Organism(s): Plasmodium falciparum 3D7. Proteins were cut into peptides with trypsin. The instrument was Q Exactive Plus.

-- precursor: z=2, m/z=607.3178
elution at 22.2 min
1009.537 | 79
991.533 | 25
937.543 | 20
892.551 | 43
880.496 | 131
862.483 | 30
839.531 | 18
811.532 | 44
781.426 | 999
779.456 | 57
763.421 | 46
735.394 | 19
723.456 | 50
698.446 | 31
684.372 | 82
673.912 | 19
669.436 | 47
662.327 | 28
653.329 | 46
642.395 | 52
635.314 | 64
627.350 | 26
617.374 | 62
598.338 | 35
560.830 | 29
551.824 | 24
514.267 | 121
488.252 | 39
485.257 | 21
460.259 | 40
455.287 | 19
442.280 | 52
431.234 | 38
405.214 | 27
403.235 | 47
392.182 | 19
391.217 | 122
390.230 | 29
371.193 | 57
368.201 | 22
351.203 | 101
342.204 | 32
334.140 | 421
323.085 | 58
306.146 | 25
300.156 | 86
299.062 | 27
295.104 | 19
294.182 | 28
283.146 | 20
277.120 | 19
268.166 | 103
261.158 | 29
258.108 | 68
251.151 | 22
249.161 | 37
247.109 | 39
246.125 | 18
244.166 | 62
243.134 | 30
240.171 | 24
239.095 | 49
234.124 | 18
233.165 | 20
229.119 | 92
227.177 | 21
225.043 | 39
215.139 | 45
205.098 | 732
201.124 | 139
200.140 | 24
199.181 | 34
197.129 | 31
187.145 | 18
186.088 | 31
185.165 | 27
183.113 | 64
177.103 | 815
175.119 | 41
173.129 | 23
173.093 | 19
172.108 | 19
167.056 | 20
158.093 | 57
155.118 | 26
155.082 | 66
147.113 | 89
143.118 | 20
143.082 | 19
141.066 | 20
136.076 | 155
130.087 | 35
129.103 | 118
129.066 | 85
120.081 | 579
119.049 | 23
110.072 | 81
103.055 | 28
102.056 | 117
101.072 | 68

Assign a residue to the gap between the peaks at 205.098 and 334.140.
The observed gap, 129.042, agrees with the residue mass of glutamate (E), 129.043.

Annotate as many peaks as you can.
147.113 is y(1) | 294.182 is y(2) | 351.203 is y(3) | 514.267 is y(4) | 627.350 is y(5) | 684.372 is y(6) | 781.426 is y(7) | 391.217 is y(7)++ | 880.496 is y(8) | 1009.537 is y(9) | 205.098 is b(2) | 334.140 is b(3) | 129.103 is y(1)-H2O | 130.087 is y(1)-NH3 | 991.533 is y(9)-H2O | 177.103 is a(2) | 306.146 is a(3) | 155.082 is int. PG | 197.129 is int. VP | 201.124 is int. EV-CO | 229.119 is int. EV | 268.166 is int. PGL | 277.120 is int. FE | 488.252 is int. PGLYG | 102.056 is immonium E | 120.081 is immonium F | 136.076 is immonium Y

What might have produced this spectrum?
GFEVPGLYGFK (0.99)

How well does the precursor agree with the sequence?
The m/z calculates to 607.3162, so the error is +2.6 ppm.

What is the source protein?
Succinate dehydrogenase subunit 4, putative (PF3D7_1010300, Q8IJU2), residues 13 to 23.